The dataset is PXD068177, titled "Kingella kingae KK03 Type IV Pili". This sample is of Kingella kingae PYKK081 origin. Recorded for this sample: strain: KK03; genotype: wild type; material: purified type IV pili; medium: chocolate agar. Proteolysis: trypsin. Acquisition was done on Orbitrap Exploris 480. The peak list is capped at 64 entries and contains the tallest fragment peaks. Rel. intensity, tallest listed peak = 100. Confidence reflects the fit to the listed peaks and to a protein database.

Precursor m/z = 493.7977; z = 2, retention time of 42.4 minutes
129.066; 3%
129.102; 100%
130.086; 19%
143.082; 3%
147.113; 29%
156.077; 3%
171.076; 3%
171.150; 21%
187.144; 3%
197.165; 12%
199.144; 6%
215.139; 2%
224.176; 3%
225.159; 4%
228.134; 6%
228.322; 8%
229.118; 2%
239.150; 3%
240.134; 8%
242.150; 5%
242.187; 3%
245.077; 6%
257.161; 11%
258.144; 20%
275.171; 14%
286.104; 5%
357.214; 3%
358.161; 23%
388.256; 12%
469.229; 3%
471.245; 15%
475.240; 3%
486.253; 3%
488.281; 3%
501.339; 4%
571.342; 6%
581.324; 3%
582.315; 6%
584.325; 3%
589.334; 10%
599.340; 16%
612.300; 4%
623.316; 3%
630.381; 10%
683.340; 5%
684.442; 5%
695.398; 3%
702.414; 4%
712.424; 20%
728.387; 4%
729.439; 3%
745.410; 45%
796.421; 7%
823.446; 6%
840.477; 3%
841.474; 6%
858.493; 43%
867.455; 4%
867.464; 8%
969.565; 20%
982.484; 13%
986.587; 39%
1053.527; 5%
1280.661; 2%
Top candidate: KLDELLQK, 0.99
PTMs: none | Formula: C44H79N11O14 | Calculated mass: 985.5808 Da | Share of listed intensity explained: 71% | Bonds covered: 7 of 7 | Order not fixed by the main ion series: none
Interpreted peaks: 129.102 -> y1-H2O | 130.086 -> y1-NH3 | 147.113 -> y1 | 224.176 -> b2-H2O | 225.159 -> b2-NH3 | 229.118 -> internal LD | 242.150 -> internal LQ | 242.187 -> b2 | 245.077 -> internal DE | 257.161 -> y2-H2O | 258.144 -> y2-NH3 | 275.171 -> y2 | 357.214 -> b3 | 358.161 -> internal LDE | 388.256 -> y3 | 469.229 -> b4-NH3 | 471.245 -> internal LDEL | 486.253 -> b4 | 501.339 -> y4 | 571.342 -> a5 | 581.324 -> b5-H2O | 582.315 -> b5-NH3 | 599.340 -> b5 | 630.381 -> y5 | 695.398 -> b6-NH3 | 712.424 -> b6 | 728.387 -> y6-NH3 | 745.410 -> y6 | 840.477 -> b7 | 841.474 -> y7-NH3 | 858.493 -> y7 | 986.587 -> p